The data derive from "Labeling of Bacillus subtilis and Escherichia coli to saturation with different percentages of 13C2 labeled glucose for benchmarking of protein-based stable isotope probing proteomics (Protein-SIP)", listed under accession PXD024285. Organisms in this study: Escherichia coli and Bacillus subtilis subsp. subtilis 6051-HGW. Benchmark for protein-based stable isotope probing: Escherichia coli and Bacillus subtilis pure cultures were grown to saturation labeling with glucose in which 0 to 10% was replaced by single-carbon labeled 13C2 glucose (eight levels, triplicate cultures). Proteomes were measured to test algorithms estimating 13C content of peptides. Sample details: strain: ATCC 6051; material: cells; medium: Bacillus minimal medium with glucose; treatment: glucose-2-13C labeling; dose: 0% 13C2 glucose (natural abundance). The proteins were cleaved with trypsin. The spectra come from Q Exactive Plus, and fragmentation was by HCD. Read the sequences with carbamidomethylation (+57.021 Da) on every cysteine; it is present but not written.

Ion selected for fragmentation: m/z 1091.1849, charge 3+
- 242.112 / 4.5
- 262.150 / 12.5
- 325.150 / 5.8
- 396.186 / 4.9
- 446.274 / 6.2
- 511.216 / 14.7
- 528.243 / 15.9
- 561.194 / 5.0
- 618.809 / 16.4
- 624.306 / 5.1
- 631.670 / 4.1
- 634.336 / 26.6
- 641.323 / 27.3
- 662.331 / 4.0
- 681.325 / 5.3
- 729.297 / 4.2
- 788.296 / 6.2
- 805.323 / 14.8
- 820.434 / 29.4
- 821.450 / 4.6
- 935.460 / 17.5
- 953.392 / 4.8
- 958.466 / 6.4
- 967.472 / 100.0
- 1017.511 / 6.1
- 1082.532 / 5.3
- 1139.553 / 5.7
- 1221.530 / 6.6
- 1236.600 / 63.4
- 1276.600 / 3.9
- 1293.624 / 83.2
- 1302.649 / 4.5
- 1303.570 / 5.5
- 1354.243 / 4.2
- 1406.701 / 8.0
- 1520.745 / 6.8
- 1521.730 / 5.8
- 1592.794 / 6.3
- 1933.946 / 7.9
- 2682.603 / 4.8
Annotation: y2 = 262.150, y4 = 446.274, y6 = 634.336, y8 = 820.434, y9 = 935.460, y10 = 1082.532, y11 = 1139.553, y12 = 1236.600, y12²⁺ = 618.809, y13 = 1293.624, y14 = 1406.701, y15 = 1520.745, y20 = 1933.946, y20²⁺ = 967.472, b5 = 561.194, b7 = 805.323, y13-NH3 = 1276.600, y20-H2O²⁺ = 958.466, b7-NH3 = 788.296, b11-H2O = 1221.530, internal PGS = 242.112, internal PGSTAN = 528.243
Leading candidate: MNEADMLFSVTVPGSTANLGPGFDSVGMALSR 90%
Formula: C140H223N37O47S3
Monoisotopic mass: 3270.5359 Da
Share of listed intensity explained: 79%
Bonds covered: 14 of 31
Source protein: Homoserine kinase (thrB, P04948)
Protein positions: 1-32
Taxon: Bacillus subtilis
Observed mass: 3270.533 Da